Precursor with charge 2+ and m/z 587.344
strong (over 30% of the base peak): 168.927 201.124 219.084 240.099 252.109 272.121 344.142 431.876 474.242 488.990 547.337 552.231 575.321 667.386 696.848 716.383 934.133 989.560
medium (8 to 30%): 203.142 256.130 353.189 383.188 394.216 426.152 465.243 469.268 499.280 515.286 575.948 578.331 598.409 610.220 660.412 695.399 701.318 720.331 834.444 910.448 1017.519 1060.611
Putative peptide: LATDILMGVLK
Confidence: 75%
Close rivals: none of these (prob. 25%)
Measured neutral mass: 1172.673 Da
Peak assignments: 547.34 = y5 | 660.41 = y6 | 989.56 = y9 | 1060.61 = y10 | 383.19 = b4-H2O

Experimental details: The sample was obtained from Rattus norvegicus. Recorded for this sample: strain: Sprague-Dawley; material: liver tissue. Protein cleavage by trypsin. Data were collected on impact II.